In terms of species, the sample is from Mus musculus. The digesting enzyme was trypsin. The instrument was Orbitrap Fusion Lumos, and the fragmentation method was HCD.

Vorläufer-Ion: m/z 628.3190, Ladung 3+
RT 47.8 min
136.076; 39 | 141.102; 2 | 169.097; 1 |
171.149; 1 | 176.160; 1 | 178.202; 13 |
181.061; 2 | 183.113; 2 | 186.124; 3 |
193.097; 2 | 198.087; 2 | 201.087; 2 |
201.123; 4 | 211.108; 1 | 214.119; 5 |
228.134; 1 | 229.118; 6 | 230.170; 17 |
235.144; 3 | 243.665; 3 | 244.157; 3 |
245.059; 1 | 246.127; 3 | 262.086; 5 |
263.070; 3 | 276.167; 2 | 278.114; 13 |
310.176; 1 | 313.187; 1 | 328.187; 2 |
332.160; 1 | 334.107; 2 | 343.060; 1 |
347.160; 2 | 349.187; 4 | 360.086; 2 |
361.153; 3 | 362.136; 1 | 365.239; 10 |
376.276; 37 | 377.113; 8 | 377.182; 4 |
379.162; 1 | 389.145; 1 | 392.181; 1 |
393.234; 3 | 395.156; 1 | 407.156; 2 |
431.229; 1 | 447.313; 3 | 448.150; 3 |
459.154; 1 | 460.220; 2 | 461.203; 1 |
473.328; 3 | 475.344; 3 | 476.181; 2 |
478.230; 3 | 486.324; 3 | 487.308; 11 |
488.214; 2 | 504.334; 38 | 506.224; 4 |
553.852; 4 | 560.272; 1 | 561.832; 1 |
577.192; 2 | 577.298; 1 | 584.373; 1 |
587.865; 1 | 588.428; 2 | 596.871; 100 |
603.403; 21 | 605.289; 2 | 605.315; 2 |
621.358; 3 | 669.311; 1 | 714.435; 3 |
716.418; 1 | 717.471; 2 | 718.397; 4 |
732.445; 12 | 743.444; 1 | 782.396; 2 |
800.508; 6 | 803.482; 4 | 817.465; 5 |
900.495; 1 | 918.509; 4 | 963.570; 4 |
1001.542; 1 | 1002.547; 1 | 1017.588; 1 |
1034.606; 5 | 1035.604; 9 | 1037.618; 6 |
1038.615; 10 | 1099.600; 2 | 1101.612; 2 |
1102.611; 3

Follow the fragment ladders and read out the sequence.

The neutral mass is 1881.935 Da for the 3+ precursor at m/z 628.3190.

y ions read from the C-terminal end; the starting point is water plus a proton (19.018):
y1 376.276: +357.258 = K(+229.16)
y2 504.334: +128.058 = Q
y3 603.403: +99.069 = V
y4 732.445: +129.042 = E
y5 803.482: +71.037 = A
y6 918.509: +115.027 = D
Whole peptide (MH+) minus the last y ion: 964.43 = a gap, not read here

b ions: N-terminus first, starting mass one proton (1.007):
b 278.114: +277.107 = perhaps N + Y (order unknown)
b 377.182: +99.068 = V
b 506.224: +129.042 = E
b 605.289: +99.065 = V

From b 605.289, y 918.509 and the neutral mass: 360.15 = a gap, not read here

These steps get as far as (277.107 Da)VEV(360.15 Da)DAEVQK[+229.1629], leaving the gaps open.

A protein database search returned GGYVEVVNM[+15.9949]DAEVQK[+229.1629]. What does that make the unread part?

277.107 Da is GGY, whose residues add up to 277.106.
360.15 Da is VNM[+15.9949], whose residues add up to 360.147.
Total: 1881.935 Da calculated, 1881.935 Da from the precursor.

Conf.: 99%
Identified fragments:
ion	m/z
imm Y	136.076
whole tag	230.170
y2-NH3++	244.157
b3	278.114
int VEV-H2O	310.176
int VVN	313.187
int VEV	328.187
int M[+15.9949]DA	334.107
a4	349.187
int VNM[+15.9949]	361.153
y1	376.276
int NM[+15.9949]D	377.113
b4	377.182
int YVE	392.181
int NM[+15.9949]DA	448.150
int VVNM[+15.9949]	460.220
int VNM[+15.9949]D	476.181
a5	478.230
y2-H2O	486.324
y2-NH3	487.308
b5-H2O	488.214
y2	504.334
b5	506.224
a6	577.298
y3	603.403
b6	605.289
y4-H2O	714.435
y4	732.445
y5	803.482
y6-H2O	900.495
y6	918.509
y7-CH4SO	1001.542
y7-CH4SO isotope	1002.547